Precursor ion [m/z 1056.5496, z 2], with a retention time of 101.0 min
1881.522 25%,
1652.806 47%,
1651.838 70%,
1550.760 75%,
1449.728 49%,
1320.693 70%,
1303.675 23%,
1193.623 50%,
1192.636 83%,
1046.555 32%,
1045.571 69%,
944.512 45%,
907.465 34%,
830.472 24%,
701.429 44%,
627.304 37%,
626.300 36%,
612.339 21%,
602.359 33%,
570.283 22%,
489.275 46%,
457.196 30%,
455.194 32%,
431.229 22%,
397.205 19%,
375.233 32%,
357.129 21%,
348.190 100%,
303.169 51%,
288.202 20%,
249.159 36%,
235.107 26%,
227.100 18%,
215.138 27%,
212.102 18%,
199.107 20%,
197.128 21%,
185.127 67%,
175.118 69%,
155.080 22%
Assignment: IAYLTTEQFTNEVINSIR
Match confidence: 0.99
Formula: C94H150N24O31
Theoretical neutral mass: 2111.0899 Da
Mass error: -2.5 ppm
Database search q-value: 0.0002
Protein: Chromosomal replication initiator protein DnaA (dnaA, A0A0K2G696)
Residues: 177-194
Organism: Nitrospira moscoviensis
Fragment matches: {"175.118": "y1 +R", "288.202": "y2 +I", "375.233": "y3 +S", "489.275": "y4 +N", "602.359": "y5 +I", "701.429": "y6 +V", "830.472": "y7 +E", "944.512": "y8 +N", "1045.571": "y9 +T", "1192.636": "y10 +F", "1320.693": "y11 +Q", "1449.728": "y12 +E", "1550.760": "y13 +T", "1651.838": "y14 +T", "185.127": "b2 +IA", "348.190": "b3 +Y", "197.128": "internal LT-H2O", "215.138": "internal LT", "235.107": "internal AY"}

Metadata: The origin of the sample is Nitrospira moscoviensis. Sample conditions: run type: fraction series; strain: M-1; genome: NZ_CP011801.1; material: cells; medium: NOB mineral salts medium with nitrite; setting: membrane bioreactor, steady state; extract: soluble protein fraction, high pH reversed-phase fractionated; fraction: high pH fraction 7. Digested with trypsin. Measurements were performed with Q Exactive as the instrument.